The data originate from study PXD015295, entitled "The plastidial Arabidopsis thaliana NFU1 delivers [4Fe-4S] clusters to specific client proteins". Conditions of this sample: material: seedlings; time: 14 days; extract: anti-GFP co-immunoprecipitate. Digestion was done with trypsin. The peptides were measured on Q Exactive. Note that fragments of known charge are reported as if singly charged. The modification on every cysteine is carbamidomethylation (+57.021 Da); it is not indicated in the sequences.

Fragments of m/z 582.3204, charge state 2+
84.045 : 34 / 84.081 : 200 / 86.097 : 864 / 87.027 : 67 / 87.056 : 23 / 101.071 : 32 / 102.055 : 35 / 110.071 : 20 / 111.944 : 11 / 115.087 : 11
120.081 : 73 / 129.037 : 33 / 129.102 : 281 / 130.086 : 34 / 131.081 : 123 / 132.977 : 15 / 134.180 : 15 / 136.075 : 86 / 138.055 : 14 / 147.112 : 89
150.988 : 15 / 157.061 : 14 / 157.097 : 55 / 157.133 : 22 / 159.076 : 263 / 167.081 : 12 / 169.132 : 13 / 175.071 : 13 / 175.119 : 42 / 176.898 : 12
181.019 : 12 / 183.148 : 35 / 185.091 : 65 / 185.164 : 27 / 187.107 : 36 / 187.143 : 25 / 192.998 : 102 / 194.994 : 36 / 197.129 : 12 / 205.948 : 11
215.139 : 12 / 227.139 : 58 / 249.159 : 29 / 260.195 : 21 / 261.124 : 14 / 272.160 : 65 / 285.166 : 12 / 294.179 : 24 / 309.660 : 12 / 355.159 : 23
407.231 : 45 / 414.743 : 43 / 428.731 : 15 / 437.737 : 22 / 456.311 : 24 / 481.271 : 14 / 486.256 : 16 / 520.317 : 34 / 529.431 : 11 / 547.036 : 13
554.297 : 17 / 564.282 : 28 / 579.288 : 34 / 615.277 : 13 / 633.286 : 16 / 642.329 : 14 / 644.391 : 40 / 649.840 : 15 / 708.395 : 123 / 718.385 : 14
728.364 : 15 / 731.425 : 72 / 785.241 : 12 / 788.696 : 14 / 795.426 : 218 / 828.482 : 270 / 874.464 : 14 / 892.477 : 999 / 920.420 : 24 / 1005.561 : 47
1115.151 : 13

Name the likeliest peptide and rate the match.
{"SALPSSTIM(ox)IK": "secure, 99%"}

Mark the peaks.
147.112 (y(1)), 260.195 (y(2)), 407.231 (y(3)), 520.317 (y(4)), 708.395 (y(6)), 795.426 (y(7)), 892.477 (y(8)), 1005.561 (y(9)), 159.076 (b(2)), 272.160 (b(3)), 129.102 (y(1)-H2O), 130.086 (y(1)-NH3), 731.425 (y(7)-CH4SO), 828.482 (y(8)-CH4SO), 874.464 (y(8)-H2O), 437.737 (y(8)-H2O++), 131.081 (a(2)), 157.061 (internal-SS-H2O), 157.097 (internal-PS-CO), 167.081 (internal-PS-H2O), 175.071 (internal-SS), 185.091 (internal-PS), 187.143 (internal-TI-CO), 197.129 (internal-TI-H2O), 215.139 (internal-TI), 261.124 (internal-IM(ox)), 486.256 (internal-PSSTI), 633.286 (internal-PSSTIM(ox)), 84.081 (imm. K-NH3), 86.097 (imm. L/I)

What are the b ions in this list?
b2 and b3.

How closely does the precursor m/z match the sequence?
m/z calculated: 582.3207. Resulting error: -0.4 ppm.